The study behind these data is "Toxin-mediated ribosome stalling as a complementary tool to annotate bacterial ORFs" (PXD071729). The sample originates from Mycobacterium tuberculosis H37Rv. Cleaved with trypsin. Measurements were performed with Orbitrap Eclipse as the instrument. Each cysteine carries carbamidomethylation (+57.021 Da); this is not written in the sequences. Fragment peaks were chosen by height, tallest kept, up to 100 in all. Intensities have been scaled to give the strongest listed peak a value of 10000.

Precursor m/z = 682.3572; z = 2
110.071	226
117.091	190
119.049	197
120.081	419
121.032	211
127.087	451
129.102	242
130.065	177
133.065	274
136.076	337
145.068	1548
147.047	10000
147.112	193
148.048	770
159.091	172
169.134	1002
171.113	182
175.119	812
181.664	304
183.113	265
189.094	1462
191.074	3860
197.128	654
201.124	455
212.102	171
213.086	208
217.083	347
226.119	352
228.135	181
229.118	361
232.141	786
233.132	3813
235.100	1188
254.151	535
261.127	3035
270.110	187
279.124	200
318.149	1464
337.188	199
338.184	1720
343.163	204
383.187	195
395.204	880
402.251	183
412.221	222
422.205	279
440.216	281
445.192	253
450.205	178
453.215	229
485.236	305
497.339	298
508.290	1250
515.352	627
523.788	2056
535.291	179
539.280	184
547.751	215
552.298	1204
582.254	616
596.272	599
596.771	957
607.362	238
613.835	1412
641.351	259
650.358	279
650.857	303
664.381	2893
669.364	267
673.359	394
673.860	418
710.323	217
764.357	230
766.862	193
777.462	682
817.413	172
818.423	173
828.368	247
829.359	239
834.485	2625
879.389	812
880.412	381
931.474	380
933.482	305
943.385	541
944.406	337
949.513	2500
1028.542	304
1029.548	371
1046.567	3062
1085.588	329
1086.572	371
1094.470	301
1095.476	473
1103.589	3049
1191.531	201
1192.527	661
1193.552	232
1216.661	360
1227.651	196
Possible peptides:
#1 M(+15.99)LGPN(+0.98)GIGVLYGR | 0.99
Modifications: oxidation on M1 and deamidation on N5 | Molecular formula: C60H98N16O18S | Monoisotopic mass: 1362.6966 Da | Error: +2.4 ppm | Share of listed intensity explained: 47% | Protein match: Probable cysteine desulfurase (csd, P9WQ69) | Organism: Mycobacterium tuberculosis | Residues whose order the peaks leave open: none
Ion assignments:
136.076 imm(Y)
171.113 internal LG
175.119 y1+
197.128 b2-CH4SO+
213.086 internal PN(+0.98)
228.135 internal GIG
232.141 y2+
233.132 a2+
254.151 b3-CH4SO+
261.127 b2+
270.110 internal GPN(+0.98)
318.149 b3+
343.163 internal N(+0.98)GIG
395.204 y3+
440.216 internal PN(+0.98)GIG
508.290 y4+
523.788 y10++
539.280 internal PN(+0.98)GIGV
552.298 y11++
607.362 y5+
650.358 p-CH4SO++
650.857 p-CH4SO++ iso1
664.381 y6+
673.359 p-H2O++
673.860 p-H2O++ iso1
777.462 y7+
834.485 y8+
949.513 y9+
1029.548 y10-NH3+
1046.567 y10+
1086.572 y11-NH3+
1103.589 y11+
1216.661 y12+